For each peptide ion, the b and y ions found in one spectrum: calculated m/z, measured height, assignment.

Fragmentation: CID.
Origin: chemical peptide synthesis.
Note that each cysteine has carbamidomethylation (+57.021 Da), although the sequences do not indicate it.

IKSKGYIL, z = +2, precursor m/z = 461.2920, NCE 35
- 132.102 (2) (y1)
- 242.186 (19) (b2)
- 245.186 (6) (y2)
- 329.218 (2) (b3)
- 339.203 (2) (b6++)
- 395.745 (89) (b7++)
- 404.750 (32) (y7++)
- 514.335 (2) (b5)
- 593.366 (2) (y5)
- 677.398 (17) (b6)
- 680.398 (100) (y6)
- 790.482 (31) (b7)
- 808.493 (8) (y7)

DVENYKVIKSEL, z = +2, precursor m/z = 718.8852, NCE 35
- 215.103 (5) (b2)
- 261.145 (2) (y2)
- 344.145 (7) (b3)
- 344.716 (9) (y6++)
- 348.177 (10) (y3)
- 408.763 (1) (y7++)
- 458.188 (26) (b4)
- 476.271 (67) (y4)
- 481.253 (2) (b8++)
- 490.295 (2) (y8++)
- 545.301 (2) (b9++)
- 547.316 (33) (y9++)
- 589.356 (63) (y5)
- 611.838 (54) (y10++)
- 621.251 (48) (b5)
- 653.338 (47) (b11++)
- 661.372 (71) (y11++)
- 688.424 (35) (y6)
- 749.346 (9) (b6)
- 816.519 (47) (y7)
- 848.415 (56) (b7)
- 961.499 (100) (b8)
- 979.582 (24) (y8)
- 1089.594 (40) (b9)
- 1093.625 (21) (y9)
- 1176.626 (8) (b10)
- 1222.668 (12) (y10)

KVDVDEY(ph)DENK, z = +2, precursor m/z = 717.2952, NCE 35
- 228.171 (7) (b2)
- 261.156 (25) (y2)
- 279.150 (1) (b5++)
- 343.198 (27) (b3)
- 343.671 (2) (b6++)
- 374.631 (3) (y5++)
- 390.198 (23) (y3)
- 442.266 (34) (b4)
- 465.186 (5) (b7++)
- 496.666 (5) (y7++)
- 505.225 (11) (y4)
- 522.700 (3) (b8++)
- 546.200 (9) (y8++)
- 557.293 (47) (b5)
- 587.221 (15) (b9++)
- 603.714 (9) (y9++)
- 644.242 (13) (b10++)
- 653.248 (36) (y10++)
- 686.336 (59) (b6)
- 748.255 (30) (y5)
- 877.298 (65) (y6)
- 929.365 (16) (b7)
- 992.324 (100) (y7)
- 1044.392 (85) (b8)
- 1091.393 (76) (y8)
- 1173.435 (71) (b9)
- 1206.420 (96) (y9)
- 1287.478 (39) (b10)
- 1305.488 (60) (y10)

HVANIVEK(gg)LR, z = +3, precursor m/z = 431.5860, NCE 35
- 175.119 (4) (y1)
- 237.135 (3) (b2)
- 265.674 (2) (y3++)
- 268.153 (4) (b5++)
- 288.203 (13) (y2)
- 317.687 (25) (b6++)
- 330.195 (7) (y4++)
- 379.730 (20) (y5++)
- 382.208 (2) (b7++)
- 422.215 (27) (b4)
- 503.277 (6) (b8++)
- 528.812 (3) (y8++)
- 530.341 (21) (y3)
- 535.299 (100) (b5)
- 559.819 (1) (b9++)
- 578.346 (2) (y9++)
- 634.367 (14) (b6)
- 659.383 (97) (y4)
- 758.452 (8) (y5)
- 763.410 (4) (b7)

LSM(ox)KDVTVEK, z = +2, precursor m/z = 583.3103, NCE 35
- 201.123 (4) (b2)
- 276.155 (17) (y2)
- 288.174 (4) (y5++)
- 348.159 (4) (b3)
- 375.224 (12) (y3)
- 409.735 (8) (y7++)
- 476.254 (25) (b4)
- 483.252 (58) (y8++)
- 526.768 (75) (y9++)
- 575.340 (100) (y5)
- 591.281 (17) (b5)
- 690.349 (54) (b6)
- 791.397 (25) (b7)
- 818.462 (25) (y7)
- 890.465 (21) (b8)
- 965.497 (12) (y8)
- 1019.508 (38) (b9)

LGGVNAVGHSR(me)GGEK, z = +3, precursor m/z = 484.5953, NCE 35
- 171.113 (3) (b2)
- 228.134 (3) (b3)
- 327.203 (3) (b4)
- 421.217 (5) (y8++)
- 441.246 (2) (b5)
- 446.735 (5) (b10++)
- 470.752 (9) (y9++)
- 506.270 (8) (y10++)
- 563.292 (40) (y11++)
- 612.826 (5) (y12++)
- 641.337 (60) (y13++)
- 653.337 (5) (b14++)
- 669.847 (100) (y14++)

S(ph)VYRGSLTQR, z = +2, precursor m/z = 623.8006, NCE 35
- 267.074 (1) (b2)
- 303.178 (3) (y2)
- 331.185 (1) (y6++)
- 404.225 (6) (y3)
- 409.236 (12) (y7++)
- 422.192 (1) (b7++)
- 430.137 (2) (b3)
- 490.767 (82) (y8++)
- 517.309 (6) (y4)
- 536.745 (1) (b9++)
- 540.301 (100) (y9++)
- 586.238 (11) (b4)
- 604.341 (5) (y5)
- 643.260 (2) (b5)
- 661.363 (20) (y6)
- 730.292 (3) (b6)
- 843.376 (3) (b7)
- 944.424 (3) (b8)
- 1072.482 (7) (b9)

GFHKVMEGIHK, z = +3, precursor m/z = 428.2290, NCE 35
- 142.589 (1) (y2++)
- 147.113 (11) (y1)
- 171.582 (2) (b3++)
- 199.132 (5) (y3++)
- 227.642 (11) (y4++)
- 235.629 (8) (b4++)
- 284.172 (7) (y2)
- 285.163 (29) (b5++)
- 292.164 (2) (y5++)
- 342.156 (20) (b3)
- 350.684 (30) (b6++)
- 357.684 (20) (y6++)
- 397.256 (3) (y3)
- 407.218 (55) (y7++)
- 415.205 (39) (b7++)
- 443.716 (4) (b8++)
- 454.277 (28) (y4)
- 470.251 (57) (b4)
- 471.265 (13) (y8++)
- 500.258 (8) (b9++)
- 539.795 (2) (y9++)
- 568.787 (64) (b10++)
- 569.319 (100) (b5)
- 583.320 (42) (y5)
- 613.329 (3) (y10++)
- 700.360 (2) (b6)
- 714.360 (46) (y6)
- 813.429 (5) (y7)
- 886.424 (1) (b8)
- 999.508 (7) (b9)

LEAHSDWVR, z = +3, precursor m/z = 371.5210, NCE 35
- 175.119 (1) (y1)
- 226.119 (2) (b4++)
- 243.134 (13) (b2)
- 274.187 (2) (y2)
- 327.148 (4) (b6++)
- 331.666 (3) (y5++)
- 400.196 (5) (y6++)
- 435.714 (100) (y7++)
- 451.230 (2) (b4)
- 460.267 (8) (y3)
- 500.236 (75) (y8++)
- 575.294 (2) (y4)
- 662.326 (7) (y5)

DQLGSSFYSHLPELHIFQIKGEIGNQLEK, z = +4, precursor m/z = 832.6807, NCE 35
- 244.093 (2) (b2)
- 357.177 (2) (b3)
- 623.019 (2) (y16+++)
- 688.362 (2) (y6)
- 698.385 (3) (y18+++)
- 752.412 (3) (y13++)
- 781.766 (2) (y20+++)
- 800.078 (11) (b21+++)
- 801.446 (2) (y7)
- 808.954 (2) (y14++)
- 810.776 (4) (y21+++)
- 856.407 (1) (b15++)
- 865.131 (6) (y22+++)
- 877.483 (3) (y15++)
- 912.949 (1) (b16++)
- 914.153 (6) (y23+++)
- 943.164 (12) (y24+++)
- 972.175 (11) (y25+++)
- 985.426 (5) (b9)
- 987.511 (4) (y9)
- 991.182 (100) (y26+++)
- 1028.877 (54) (y27+++)
- 1047.073 (11) (y18++)
- 1103.615 (2) (y19++)
- 1107.055 (2) (b19++)
- 1172.145 (1) (y20++)

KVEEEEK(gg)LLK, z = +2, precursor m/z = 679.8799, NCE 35
- 228.171 (6) (b2)
- 260.197 (15) (y2)
- 357.213 (16) (b3)
- 373.281 (14) (y3)
- 486.256 (15) (b4)
- 493.743 (2) (b7++)
- 501.777 (8) (y7++)
- 550.285 (12) (b8++)
- 566.298 (4) (y8++)
- 606.827 (15) (b9++)
- 615.419 (74) (y4)
- 744.461 (55) (y5)
- 873.504 (39) (y6)
- 986.479 (26) (b7)
- 1002.547 (45) (y7)
- 1099.563 (36) (b8)
- 1131.589 (100) (y8)
- 1212.647 (67) (b9)
- 1230.658 (74) (y9)

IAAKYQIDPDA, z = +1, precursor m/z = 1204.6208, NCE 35
- 384.261 (2) (b4)
- 547.324 (6) (b5)
- 658.304 (3) (y6)
- 675.382 (10) (b6)
- 788.466 (26) (b7)
- 821.368 (3) (y7)
- 903.493 (100) (b8)
- 949.463 (4) (y8)
- 1020.500 (6) (y9)
- 1115.573 (22) (b10)

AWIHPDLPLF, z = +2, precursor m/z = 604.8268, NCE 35
- 258.124 (8) (b2)
- 279.170 (5) (y2)
- 371.208 (2) (b3)
- 376.223 (71) (y3)
- 465.745 (80) (b8++)
- 489.307 (3) (y4)
- 508.267 (76) (b4)
- 522.287 (95) (b9++)
- 569.308 (1) (y9++)
- 701.387 (18) (y6)
- 720.346 (4) (b6)
- 833.430 (100) (b7)
- 838.446 (8) (y7)
- 930.483 (8) (b8)
- 951.530 (11) (y8)
- 1043.567 (81) (b9)

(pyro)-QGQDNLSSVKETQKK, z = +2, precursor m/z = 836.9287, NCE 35
- 275.208 (4) (y2)
- 297.119 (13) (b3)
- 403.266 (2) (y3)
- 412.146 (15) (b4)
- 504.314 (23) (y4)
- 517.796 (3) (y9++)
- 526.189 (30) (b5)
- 574.338 (2) (y10++)
- 631.359 (66) (y11++)
- 633.357 (27) (y5)
- 635.799 (2) (b12++)
- 639.273 (100) (b6)
- 688.873 (9) (y12++)
- 726.305 (19) (b7)
- 752.902 (2) (y13++)
- 761.452 (50) (y6)
- 763.876 (6) (b14++)
- 813.337 (3) (b8)
- 860.520 (17) (y7)
- 912.406 (5) (b9)
- 947.552 (39) (y8)
- 1034.584 (74) (y9)
- 1147.668 (16) (y10)
- 1169.543 (23) (b11)
- 1261.711 (3) (y11)
- 1270.591 (8) (b12)
- 1376.738 (1) (y12)
- 1398.650 (14) (b13)
- 1526.745 (20) (b14)